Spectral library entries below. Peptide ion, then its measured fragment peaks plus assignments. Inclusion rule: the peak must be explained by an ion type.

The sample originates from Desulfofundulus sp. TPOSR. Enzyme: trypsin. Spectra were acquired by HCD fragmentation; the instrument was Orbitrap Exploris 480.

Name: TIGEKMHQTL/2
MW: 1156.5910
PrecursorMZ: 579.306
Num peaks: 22
101.072 75 imm(Q)
102.056 75 imm(E)
132.103 35 y1
187.145 999 a2
215.140 694 b2
233.151 86 y2
272.165 23 b3
343.200 41 y3-H2O
463.233 135 b8²⁺
472.240 87 y8²⁺
498.267 61 y4
513.759 59 b9²⁺
528.787 33 y9²⁺
570.301 62 precursor-H2O²⁺
570.800 90 precursor-NH3²⁺
757.409 67 y6
769.405 58 a7
779.395 27 b7-H2O
797.401 84 b7
886.446 41 y7
925.456 158 b8
943.471 498 y8
Reliability: confident, 99%

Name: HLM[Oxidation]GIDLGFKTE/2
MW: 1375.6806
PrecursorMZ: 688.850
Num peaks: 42
102.056 109 imm(E)
110.072 916 imm(H)
120.081 587 imm(F)
148.061 90 y1
223.157 604 a2
231.099 187 y2-H2O
249.109 305 y2
251.152 973 b2
276.172 274 internal FK
377.205 437 y3
380.180 71 b3-H2O
398.189 85 b3
524.274 120 y4
540.299 88 a5
555.799 71 b10-H2O²⁺
568.296 176 b5
581.298 175 y5
606.319 237 b11-H2O²⁺
615.323 388 b11²⁺
619.320 134 b6-CH4SO
656.850 385 precursor-CH4SO²⁺
665.313 86 b6-H2O
676.365 77 y6-H2O
679.845 306 precursor-H2O²⁺
683.321 511 b6
694.382 222 y6
768.408 109 a7
789.431 173 b8-CH4SO
796.410 285 b7
809.408 154 y7
853.430 683 b8
936.495 425 b9-CH4SO
972.500 357 a9
979.515 225 y9
982.481 85 b9-H2O
1000.498 999 b9
1062.556 272 y10-CH4SO
1108.547 80 y10-H2O
1126.549 335 y10
1128.590 208 b10
1175.631 81 y11-CH4SO
1239.636 141 y11
Reliability: confident, 99%

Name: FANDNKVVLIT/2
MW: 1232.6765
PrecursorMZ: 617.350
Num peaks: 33
102.056 88 y1-H2O
120.066 271 y1
120.081 591 imm(F)
185.166 38 internal VL-CO
191.118 266 a2
199.145 56 internal VV
199.182 149 internal LI-CO
213.162 63 internal VL
215.141 93 y2-H2O
219.115 190 b2
227.177 112 internal LI
233.150 336 y2
328.225 47 y3-H2O
333.159 41 b3
395.202 59 b7²⁺
436.222 85 b8-NH3²⁺
441.288 55 internal NKVV
444.736 112 b8²⁺
448.189 70 b4
492.764 80 b9-NH3²⁺
501.274 38 b9²⁺
562.231 85 b5
673.304 81 b6-NH3
690.327 148 b6
771.388 97 b7-H2O
772.373 100 b7-NH3
789.395 473 b7
871.445 93 b8-NH3
888.463 715 b8
984.519 178 b9-NH3
1001.546 999 b9
1015.577 58 y9
1114.633 51 b10
Reliability: confident, 99%